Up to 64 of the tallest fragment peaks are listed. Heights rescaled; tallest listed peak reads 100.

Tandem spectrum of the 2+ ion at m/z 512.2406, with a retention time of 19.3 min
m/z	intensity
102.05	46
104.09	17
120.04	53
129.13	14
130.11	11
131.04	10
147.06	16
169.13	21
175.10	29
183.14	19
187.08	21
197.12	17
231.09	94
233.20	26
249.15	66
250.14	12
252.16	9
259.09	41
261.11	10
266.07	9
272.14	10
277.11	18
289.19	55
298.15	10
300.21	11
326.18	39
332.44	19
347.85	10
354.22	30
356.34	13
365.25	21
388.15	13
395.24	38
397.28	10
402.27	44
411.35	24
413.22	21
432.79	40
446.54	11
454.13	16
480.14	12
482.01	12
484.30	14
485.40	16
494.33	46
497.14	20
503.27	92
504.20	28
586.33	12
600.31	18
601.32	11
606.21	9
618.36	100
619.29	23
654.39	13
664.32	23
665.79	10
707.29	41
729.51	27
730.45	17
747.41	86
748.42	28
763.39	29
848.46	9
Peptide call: EFEDTLNR
ID confidence: high
Theoretical neutral mass: 1022.4669 Da | Share of listed intensity explained: 38% | Cleavages seen: 6 of 7 | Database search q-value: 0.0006 | Protein: Glycogen synthase (glgA, B8I393) | Position in protein: 435-442 | Protein's organism: Ruminiclostridium cellulolyticum | Precursor neutral mass: 1022.467 Da
What each peak is:
102.05 → a1
120.04 → imm F
175.10 → y1
249.15 → a2
252.16 → y4^2
259.09 → b2-H2O
272.14 → y2-NH3
277.11 → b2
289.19 → y2
388.15 → b3-H2O
402.27 → y3
600.31 → y5-H2O
618.36 → y5
619.29 → y5+i
747.41 → y6
748.42 → y6+i

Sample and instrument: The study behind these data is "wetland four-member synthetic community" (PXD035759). Sample details: organism: Ruminiclostridium cellulolyticum + Desulfovibrio vulgaris + Methanospirillum hungatei + Methanosaeta concilii; strain: H10 + Hildenborough + JF-1 + GP6; material: cells (quad-culture cell pellet); medium: modified VM medium with 10 g/L cellulose. Digested with trypsin. Fragmentation: HCD; instrument: LTQ Orbitrap Elite. Fragment masses are of low resolution, good to about 0.5 m/z.